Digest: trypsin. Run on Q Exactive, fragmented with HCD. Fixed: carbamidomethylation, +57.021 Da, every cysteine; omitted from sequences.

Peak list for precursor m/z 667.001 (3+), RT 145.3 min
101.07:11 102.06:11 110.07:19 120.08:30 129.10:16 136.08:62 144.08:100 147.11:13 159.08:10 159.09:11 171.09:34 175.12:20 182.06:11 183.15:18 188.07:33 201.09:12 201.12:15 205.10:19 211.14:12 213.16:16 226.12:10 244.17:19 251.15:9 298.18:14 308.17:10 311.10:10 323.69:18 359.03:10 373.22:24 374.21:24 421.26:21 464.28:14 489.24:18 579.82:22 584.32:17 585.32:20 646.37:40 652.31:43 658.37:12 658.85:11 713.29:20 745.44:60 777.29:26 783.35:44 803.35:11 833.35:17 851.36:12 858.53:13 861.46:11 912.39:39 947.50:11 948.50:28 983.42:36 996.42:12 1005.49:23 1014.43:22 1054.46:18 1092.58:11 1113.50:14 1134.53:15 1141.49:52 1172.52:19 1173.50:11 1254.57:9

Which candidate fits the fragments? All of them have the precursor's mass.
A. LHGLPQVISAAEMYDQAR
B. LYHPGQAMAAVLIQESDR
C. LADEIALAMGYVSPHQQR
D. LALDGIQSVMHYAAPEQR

Choose A, LHGLPQVISAAEMYDQAR. b and y ion matches: 18 for A, 1 for B, 1 for C and 1 for D.

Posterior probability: 0.90
Matched peaks: [(136.08, "imm(Y)"), (745.44, "b7"), (1141.49, "y10"), (783.35, "y6"), (652.31, "y5"), (646.37, "b6"), (912.39, "y7"), (983.42, "y8"), (373.22, "b7 2+"), (374.21, "y3"), (421.26, "b4"), (175.12, "y1"), (110.07, "imm(H)"), (183.15, "internal-LP-CO"), (323.69, "b6 2+"), (1054.46, "y9"), (489.24, "y4"), (213.16, "internal-VI"), (201.12, "internal-IS"), (464.28, "b9-H2O 2+"), (858.53, "b8"), (201.09, "internal-AE"), (211.14, "internal-LP"), (101.07, "imm(Q)"), (102.06, "imm(E)"), (159.08, "internal-SA"), (308.17, "b3"), (226.12, "internal-PQ"), (1254.57, "y11"), (251.15, "b2")]